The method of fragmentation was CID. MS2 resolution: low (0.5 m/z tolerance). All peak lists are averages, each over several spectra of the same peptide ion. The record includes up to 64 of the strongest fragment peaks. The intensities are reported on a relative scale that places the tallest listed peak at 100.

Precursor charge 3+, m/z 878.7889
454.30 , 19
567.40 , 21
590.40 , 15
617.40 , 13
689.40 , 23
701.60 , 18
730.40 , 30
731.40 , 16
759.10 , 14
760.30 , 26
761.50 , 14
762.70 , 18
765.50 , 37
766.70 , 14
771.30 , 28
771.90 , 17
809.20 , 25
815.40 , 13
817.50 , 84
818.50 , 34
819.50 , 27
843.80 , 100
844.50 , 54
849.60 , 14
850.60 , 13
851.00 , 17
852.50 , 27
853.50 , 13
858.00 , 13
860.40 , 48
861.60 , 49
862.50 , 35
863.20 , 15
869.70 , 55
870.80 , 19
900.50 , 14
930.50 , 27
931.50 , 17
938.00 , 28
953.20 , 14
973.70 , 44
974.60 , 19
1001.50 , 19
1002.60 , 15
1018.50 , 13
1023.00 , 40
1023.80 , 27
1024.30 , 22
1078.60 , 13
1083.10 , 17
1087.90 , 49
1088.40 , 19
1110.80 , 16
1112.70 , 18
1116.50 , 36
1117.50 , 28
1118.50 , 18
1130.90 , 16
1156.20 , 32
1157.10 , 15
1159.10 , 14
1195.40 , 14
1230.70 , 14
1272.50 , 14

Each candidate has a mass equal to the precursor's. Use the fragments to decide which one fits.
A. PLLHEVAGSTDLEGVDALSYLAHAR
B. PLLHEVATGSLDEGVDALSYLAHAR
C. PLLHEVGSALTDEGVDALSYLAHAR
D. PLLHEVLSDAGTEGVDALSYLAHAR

B fits best.

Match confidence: 99%
Peak assignments:
y4	454.30
y5	567.40
b5	590.40
b12²⁺	617.40
b6	689.40
y13²⁺ or b14-H2O²⁺	701.60
y6	730.40
y6 isotope	731.40
y14²⁺	759.10
b7 or b15²⁺	760.30
y22³⁺	771.30
y15²⁺	815.40
y7 or b16²⁺	817.50
b8	861.60
b9-H2O or b18-H2O²⁺	900.50
y8	930.50
y8 isotope	931.50
y18²⁺	938.00
b19²⁺	953.20
y19²⁺	973.70
y9	1001.50
y9 isotope	1002.60
y20²⁺	1023.00
y21²⁺	1087.90
y10	1116.50
y10 isotope	1117.50
y22²⁺	1156.20
b23²⁺	1195.40
b24²⁺	1230.70
y12	1272.50